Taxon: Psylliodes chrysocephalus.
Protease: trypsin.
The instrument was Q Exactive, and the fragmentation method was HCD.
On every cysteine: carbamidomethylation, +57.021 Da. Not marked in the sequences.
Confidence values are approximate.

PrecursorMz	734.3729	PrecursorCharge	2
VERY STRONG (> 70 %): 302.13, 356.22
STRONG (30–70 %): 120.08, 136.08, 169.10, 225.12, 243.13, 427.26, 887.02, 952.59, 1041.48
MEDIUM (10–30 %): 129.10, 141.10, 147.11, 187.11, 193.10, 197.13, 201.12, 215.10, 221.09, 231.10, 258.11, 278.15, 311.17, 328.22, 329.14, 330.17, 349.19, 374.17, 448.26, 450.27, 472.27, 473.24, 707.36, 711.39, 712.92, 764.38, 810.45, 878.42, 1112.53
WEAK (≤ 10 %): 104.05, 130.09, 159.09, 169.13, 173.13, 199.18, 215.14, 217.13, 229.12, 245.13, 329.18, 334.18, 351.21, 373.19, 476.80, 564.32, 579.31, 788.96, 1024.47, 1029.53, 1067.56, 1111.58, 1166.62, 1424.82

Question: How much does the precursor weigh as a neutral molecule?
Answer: In daltons, 1466.731, from (m/z − 1.00728) × 2.

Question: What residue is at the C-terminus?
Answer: Lysine, i.e. K.

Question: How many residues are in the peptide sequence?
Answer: Residues: 14.

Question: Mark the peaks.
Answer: imm(M) at 104.05 | y1-H2O at 129.10 | y1-NH3 at 130.09 | imm(Y) at 136.08 | y1 at 147.11 | a2 at 215.14 | b2-H2O at 225.12 | b2 at 243.13 | y2 at 278.15 | a3 at 328.22 | y3 at 349.19 | b3 at 356.22 | AMVA internal at 373.19 | b4 at 427.26 | y4 at 448.26 | y7 at 707.36 | y8 at 764.38 | y9 at 878.42 | y10-NH3 at 1024.47 | y10 at 1041.48 | y11 at 1112.53

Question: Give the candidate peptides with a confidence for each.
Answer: [+42.0106]-SILAYNGGAMVAMK
P(correct): 99%